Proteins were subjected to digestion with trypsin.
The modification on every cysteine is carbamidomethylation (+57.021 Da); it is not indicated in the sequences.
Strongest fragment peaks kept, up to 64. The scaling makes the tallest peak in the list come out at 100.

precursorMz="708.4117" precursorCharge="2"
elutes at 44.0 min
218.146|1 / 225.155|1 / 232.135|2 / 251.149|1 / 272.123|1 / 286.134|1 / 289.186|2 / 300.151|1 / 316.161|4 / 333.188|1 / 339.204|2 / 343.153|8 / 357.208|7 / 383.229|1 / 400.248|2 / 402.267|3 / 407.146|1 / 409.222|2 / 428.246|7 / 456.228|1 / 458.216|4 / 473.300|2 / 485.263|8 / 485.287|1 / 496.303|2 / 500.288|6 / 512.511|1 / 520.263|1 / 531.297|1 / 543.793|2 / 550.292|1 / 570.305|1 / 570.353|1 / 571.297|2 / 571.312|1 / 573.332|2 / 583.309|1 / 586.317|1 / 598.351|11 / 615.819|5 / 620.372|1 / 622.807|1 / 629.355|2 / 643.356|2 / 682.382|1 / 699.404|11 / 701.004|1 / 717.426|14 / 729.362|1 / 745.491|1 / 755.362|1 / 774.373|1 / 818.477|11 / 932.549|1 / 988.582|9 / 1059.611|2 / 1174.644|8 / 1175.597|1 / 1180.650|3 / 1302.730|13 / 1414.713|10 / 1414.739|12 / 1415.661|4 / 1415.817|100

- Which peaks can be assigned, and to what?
  y2 at 218.146, b2-NH3 at 225.155, y3 at 289.186, internal PFA at 316.161, b3-H2O at 339.204, b3 at 357.208, y4 at 402.267, b4 at 428.246, y5 at 473.300, b5 at 485.263, a6 at 570.353, b6 at 598.351, y6 at 620.372, y13-NH3++ at 643.356, b7-NH3 at 682.382, b7 at 699.404, y7 at 717.426, y8 at 818.477, y10 at 988.582, y11 at 1059.611, y12 at 1174.644, b12-H2O at 1180.650, y13 at 1302.730, p at 1415.817

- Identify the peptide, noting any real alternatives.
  {"LKDAGITPFALAAK": 0.99}

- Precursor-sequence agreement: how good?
  Calculation gives m/z 708.4165, hence an error of -6.7 ppm.

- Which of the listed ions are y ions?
  y2, y3, y4, y5, y6, y7, y8, y10, y11, y12 and y13.